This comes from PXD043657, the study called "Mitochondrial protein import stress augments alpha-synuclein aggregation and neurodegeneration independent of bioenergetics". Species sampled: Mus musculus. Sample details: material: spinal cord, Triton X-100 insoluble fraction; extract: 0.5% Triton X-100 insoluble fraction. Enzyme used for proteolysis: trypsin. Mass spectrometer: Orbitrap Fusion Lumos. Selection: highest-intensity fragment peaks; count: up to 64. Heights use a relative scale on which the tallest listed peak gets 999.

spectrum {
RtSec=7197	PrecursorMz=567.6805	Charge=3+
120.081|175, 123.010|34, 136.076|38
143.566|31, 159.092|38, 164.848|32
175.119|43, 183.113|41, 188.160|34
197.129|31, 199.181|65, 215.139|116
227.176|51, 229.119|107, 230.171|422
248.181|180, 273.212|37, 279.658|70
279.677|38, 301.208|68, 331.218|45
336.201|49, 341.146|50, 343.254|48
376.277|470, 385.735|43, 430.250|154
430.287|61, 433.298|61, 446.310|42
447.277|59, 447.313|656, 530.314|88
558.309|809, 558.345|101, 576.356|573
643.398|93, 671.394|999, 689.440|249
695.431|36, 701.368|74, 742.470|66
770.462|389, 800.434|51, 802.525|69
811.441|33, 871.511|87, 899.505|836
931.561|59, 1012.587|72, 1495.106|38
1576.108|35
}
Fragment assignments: y(1) 376.277 | y(2) 447.313 | y(3) 576.356 | y(4) 689.440 | y(5) 802.525 | y(6) 931.561 | b(1) 301.208 | b(2) 430.250 | b(3) 558.309 | b(4) 671.394 | b(5) 770.462 | b(6) 899.505 | b(7) 1012.587 | y(2)-NH3 430.287 | y(3)-H2O 558.345 | y(3)-H2O^2 279.677 | a(1) 273.212 | a(3) 530.314 | a(4) 643.398 | a(5) 742.470 | a(6) 871.511 | int(IL-CO) 199.181 | int(IL) 227.176 | int(VE) 229.119 | tag ion 230.171
ID: [+229.1629]-AEQLVEILEAK[+229.1629]
ID confidence: secure
Formula: C71[13C]8H135N15[15N]2O23 | Cleavages seen: 10 of 10 | Taxon: Mus musculus | Residues the ladder does not order: none